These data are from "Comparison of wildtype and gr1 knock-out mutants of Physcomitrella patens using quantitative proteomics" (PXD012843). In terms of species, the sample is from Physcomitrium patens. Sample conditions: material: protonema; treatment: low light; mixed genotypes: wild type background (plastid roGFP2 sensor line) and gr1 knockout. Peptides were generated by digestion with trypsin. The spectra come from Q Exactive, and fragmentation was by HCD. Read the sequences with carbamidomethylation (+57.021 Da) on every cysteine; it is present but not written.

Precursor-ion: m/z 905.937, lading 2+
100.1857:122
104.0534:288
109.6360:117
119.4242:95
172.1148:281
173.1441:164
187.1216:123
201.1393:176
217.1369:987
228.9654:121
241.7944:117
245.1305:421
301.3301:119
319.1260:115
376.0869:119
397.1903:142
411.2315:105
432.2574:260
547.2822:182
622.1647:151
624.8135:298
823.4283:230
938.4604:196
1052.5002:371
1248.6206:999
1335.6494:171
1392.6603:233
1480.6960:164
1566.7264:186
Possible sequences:
1. MISSGSPVNDYIDSAVR | very high
Modified residues: none
Chemical formula: C76H123N21O28S
Share of listed intensity explained: 70%
Bonds covered: 9 of 16
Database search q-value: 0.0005
Termini: one end was not made by the enzyme
Order not shown by the fragments: M1-I2, P7-V8, Y11-I12, S14-R17
Fragment matches: 104.0534 = imm(M), 217.1369 = a2, 245.1305 = b2, 319.1260 = internal-SSGS, 432.2574 = y4, 547.2822 = y5, 624.8135 = y11²⁺, 823.4283 = y7, 938.4604 = y8, 1052.5002 = y9, 1248.6206 = y11, 1335.6494 = y12, 1392.6603 = y13, 1566.7264 = y15